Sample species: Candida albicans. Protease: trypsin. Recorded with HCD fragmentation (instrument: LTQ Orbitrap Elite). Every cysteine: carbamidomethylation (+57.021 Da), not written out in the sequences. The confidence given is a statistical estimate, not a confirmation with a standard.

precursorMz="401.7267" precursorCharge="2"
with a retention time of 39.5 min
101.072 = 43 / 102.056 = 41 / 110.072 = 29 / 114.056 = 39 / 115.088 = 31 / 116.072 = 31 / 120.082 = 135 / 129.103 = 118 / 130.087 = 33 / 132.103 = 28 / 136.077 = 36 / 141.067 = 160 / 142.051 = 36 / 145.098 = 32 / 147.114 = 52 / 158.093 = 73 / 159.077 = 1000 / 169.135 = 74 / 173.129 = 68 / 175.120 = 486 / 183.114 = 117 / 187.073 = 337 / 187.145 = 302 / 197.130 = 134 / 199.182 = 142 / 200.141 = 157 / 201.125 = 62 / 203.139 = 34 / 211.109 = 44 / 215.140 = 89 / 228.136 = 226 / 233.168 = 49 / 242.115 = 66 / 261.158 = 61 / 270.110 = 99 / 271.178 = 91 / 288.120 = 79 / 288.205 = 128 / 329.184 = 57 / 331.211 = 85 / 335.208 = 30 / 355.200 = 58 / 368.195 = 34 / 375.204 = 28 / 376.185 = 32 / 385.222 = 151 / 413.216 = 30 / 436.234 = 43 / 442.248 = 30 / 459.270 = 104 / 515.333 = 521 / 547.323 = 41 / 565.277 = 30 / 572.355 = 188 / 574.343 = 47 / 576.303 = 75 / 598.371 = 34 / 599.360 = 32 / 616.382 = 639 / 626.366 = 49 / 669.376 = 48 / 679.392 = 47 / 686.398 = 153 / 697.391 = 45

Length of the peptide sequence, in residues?
It has 7 residues.

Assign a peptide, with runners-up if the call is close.
DATINIR (0.85)

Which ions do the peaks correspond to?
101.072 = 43 [unassigned] / 102.056 = 41 [unassigned] / 110.072 = 29 [unassigned] / 114.056 = 39 [unassigned] / 115.088 = 31 [unassigned] / 116.072 = 31 [unassigned] / 120.082 = 135 [unassigned] / 129.103 = 118 [unassigned] / 130.087 = 33 [unassigned] / 132.103 = 28 [unassigned] / 136.077 = 36 [unassigned] / 141.067 = 160 [unassigned] / 142.051 = 36 [unassigned] / 145.098 = 32 [unassigned] / 147.114 = 52 [unassigned] / 158.093 = 73 [y1-NH3] / 159.077 = 1000 [a2] / 169.135 = 74 [unassigned] / 173.129 = 68 [unassigned] / 175.120 = 486 [y1] / 183.114 = 117 [unassigned] / 187.073 = 337 [b2] / 187.145 = 302 [internal TI-CO] / 197.130 = 134 [internal TI-H2O] / 199.182 = 142 [unassigned] / 200.141 = 157 [internal IN-CO] / 201.125 = 62 [unassigned] / 203.139 = 34 [unassigned] / 211.109 = 44 [unassigned] / 215.140 = 89 [internal TI] / 228.136 = 226 [internal IN] / 233.168 = 49 [unassigned] / 242.115 = 66 [unassigned] / 261.158 = 61 [unassigned] / 270.110 = 99 [b3-H2O] / 271.178 = 91 [y2-NH3] / 288.120 = 79 [b3] / 288.205 = 128 [y2] / 329.184 = 57 [internal TIN] / 331.211 = 85 [unassigned] / 335.208 = 30 [y6-H2O^2] / 355.200 = 58 [unassigned] / 368.195 = 34 [unassigned] / 375.204 = 28 [unassigned] / 376.185 = 32 [unassigned] / 385.222 = 151 [y3-NH3] / 413.216 = 30 [unassigned] / 436.234 = 43 [unassigned] / 442.248 = 30 [unassigned] / 459.270 = 104 [unassigned] / 515.333 = 521 [y4] / 547.323 = 41 [unassigned] / 565.277 = 30 [unassigned] / 572.355 = 188 [unassigned] / 574.343 = 47 [unassigned] / 576.303 = 75 [unassigned] / 598.371 = 34 [y5-H2O] / 599.360 = 32 [y5-NH3] / 616.382 = 639 [y5] / 626.366 = 49 [unassigned] / 669.376 = 48 [unassigned] / 679.392 = 47 [unassigned] / 686.398 = 153 [unassigned] / 697.391 = 45 [unassigned]

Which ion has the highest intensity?
Ion a2 is the peak at m/z 159.077: the first 2 residues (DA), charge 1+, minus CO.

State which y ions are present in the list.
y1, y2, y4 and y5.